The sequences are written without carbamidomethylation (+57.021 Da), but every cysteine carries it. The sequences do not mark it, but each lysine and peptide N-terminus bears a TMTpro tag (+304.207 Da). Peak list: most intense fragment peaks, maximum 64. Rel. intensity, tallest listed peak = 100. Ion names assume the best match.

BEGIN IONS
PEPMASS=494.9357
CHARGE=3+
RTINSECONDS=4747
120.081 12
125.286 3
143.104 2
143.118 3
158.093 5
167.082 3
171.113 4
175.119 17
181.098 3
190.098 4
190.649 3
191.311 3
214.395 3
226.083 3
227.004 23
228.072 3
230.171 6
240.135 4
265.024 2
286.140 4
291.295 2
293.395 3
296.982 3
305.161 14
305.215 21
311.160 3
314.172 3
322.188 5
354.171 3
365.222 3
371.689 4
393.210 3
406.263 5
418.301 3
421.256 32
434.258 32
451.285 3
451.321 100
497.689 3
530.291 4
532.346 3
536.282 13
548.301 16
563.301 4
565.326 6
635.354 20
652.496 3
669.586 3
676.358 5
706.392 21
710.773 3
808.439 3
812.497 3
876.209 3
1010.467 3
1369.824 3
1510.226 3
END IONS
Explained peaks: 175.119 (y1), 322.188 (y2), 421.256 (y3), 536.282 (y4), 635.354 (y5), 706.392 (y6), 434.258 (b1), 548.301 (b2), 676.358 (b3), 158.093 (y1-NH3), 305.161 (y2-NH3), 530.291 (b2-H2O), 406.263 (a1), 143.118 (int. AV-CO), 171.113 (int. AV), 286.140 (int. AVD), 314.172 (int. VDV), 120.081 (immonium F), 305.215 (cleaved tag)
Hits:
- ENQTAVDVFR (confident)
PTMs: only the fixed ones
Molecular formula: C58[13C]7H104N16[15N]2O21
Matched intensity: 50%
Bond coverage: 9 of 9
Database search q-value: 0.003
Source protein: GTP-binding protein Rheb (Rheb, Q62639)
Residues: 152-161
Organism: Rattus norvegicus
Observed mass: 1481.785 Da

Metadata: The sample comes from Rattus norvegicus. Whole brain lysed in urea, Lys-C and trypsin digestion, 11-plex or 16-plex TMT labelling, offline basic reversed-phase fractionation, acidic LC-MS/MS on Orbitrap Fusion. The digest was prepared with trypsin. Instrument: Orbitrap Fusion (fragmentation by HCD).